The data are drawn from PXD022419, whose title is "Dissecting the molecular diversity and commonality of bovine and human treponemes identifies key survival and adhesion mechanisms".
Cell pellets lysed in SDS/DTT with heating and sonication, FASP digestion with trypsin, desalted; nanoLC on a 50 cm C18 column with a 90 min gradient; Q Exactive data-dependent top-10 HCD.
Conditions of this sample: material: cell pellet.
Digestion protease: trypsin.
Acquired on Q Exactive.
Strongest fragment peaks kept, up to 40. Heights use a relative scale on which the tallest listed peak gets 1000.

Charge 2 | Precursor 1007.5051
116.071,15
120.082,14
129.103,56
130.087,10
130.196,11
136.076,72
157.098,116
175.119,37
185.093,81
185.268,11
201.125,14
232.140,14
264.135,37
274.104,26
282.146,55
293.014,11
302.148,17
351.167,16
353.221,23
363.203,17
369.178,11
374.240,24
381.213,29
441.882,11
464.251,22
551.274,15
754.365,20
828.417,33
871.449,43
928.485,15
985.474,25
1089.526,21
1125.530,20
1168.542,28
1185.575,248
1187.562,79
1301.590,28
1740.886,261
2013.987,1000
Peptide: TGDIGRLDEEGYLYLSGR
Estimated confidence: 90%
Modifications: none
Molecular formula: C87H136N24O31
Monoisotopic mass: 2012.9803 Da
Share of listed intensity explained: 59%
Measured neutral mass: 2012.996 Da
Order not shown by the fragments: T1-D3, I4-L7, G11-S16
What each peak is:
116.071,15 "?"
120.082,14 "?"
129.103,56 "?"
130.087,10 "?"
130.196,11 "?"
136.076,72 "imm Y"
157.098,116 "?"
175.119,37 "y1"
185.093,81 "?"
185.268,11 "?"
201.125,14 "?"
232.140,14 "y2"
264.135,37 "?"
274.104,26 "b3"
282.146,55 "?"
293.014,11 "?"
302.148,17 "y3-NH3"
351.167,16 "?"
353.221,23 "?"
363.203,17 "?"
369.178,11 "b4-H2O"
374.240,24 "?"
381.213,29 "?"
441.882,11 "?"
464.251,22 "?"
551.274,15 "?"
754.365,20 "?"
828.417,33 "b8"
871.449,43 "?"
928.485,15 "y8"
985.474,25 "?"
1089.526,21 "?"
1125.530,20 "?"
1168.542,28 "?"
1185.575,248 "?"
1187.562,79 "?"
1301.590,28 "y11"
1740.886,261 "y15"
2013.987,1000 "p"